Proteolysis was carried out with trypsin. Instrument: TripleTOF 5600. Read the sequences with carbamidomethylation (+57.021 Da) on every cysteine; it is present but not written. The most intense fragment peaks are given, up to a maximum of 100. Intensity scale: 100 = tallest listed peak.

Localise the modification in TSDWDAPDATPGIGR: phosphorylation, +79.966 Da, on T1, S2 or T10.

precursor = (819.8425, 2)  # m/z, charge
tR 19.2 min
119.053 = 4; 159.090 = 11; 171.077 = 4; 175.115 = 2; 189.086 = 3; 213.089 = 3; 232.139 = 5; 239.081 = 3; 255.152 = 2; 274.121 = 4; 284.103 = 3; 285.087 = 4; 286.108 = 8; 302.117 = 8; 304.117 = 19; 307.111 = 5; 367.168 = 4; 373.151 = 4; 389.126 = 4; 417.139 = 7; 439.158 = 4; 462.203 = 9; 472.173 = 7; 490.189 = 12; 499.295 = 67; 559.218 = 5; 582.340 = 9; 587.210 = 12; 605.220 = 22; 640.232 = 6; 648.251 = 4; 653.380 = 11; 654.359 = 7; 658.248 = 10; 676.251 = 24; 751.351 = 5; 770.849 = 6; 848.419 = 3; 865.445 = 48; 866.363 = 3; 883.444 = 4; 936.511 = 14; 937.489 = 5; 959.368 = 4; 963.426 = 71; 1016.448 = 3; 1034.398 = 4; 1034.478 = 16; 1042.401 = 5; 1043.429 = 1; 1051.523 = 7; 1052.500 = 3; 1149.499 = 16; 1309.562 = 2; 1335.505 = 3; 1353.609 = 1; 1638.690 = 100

b5 at 605.220, b6 at 676.251 and y9 at 963.426 can be matched with the modification on T10, but not with it on S2. T10, not T1, is consistent with b5 at 605.220, b6 at 676.251 and y9 at 963.426. Localized to T10: TSDWDAPDAT[Phospho]PGIGR.

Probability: 99%
Fragment matches:
159.090 imm W
171.077 b2-H2O
175.115 y1
189.086 b2
232.139 y2
286.108 b3-H2O
304.117 b3
367.168 y7-H2O++
373.151 internal WDA
417.139 internal DWD
472.173 b4-H2O
490.189 b4
499.295 y5
582.340 y6-H3PO4
587.210 b5-H2O
605.220 b5
653.380 y7-H3PO4
658.248 b6-H2O
676.251 b6
751.351 y7
770.849 precursor-H3PO4++
865.445 y9-H3PO4
866.363 y8
959.368 b9
963.426 y9
1016.448 y10-H2O
1034.478 y10
1042.401 b10-H3PO4
1051.523 y11-H3PO4
1149.499 y11
1309.562 b13-H3PO4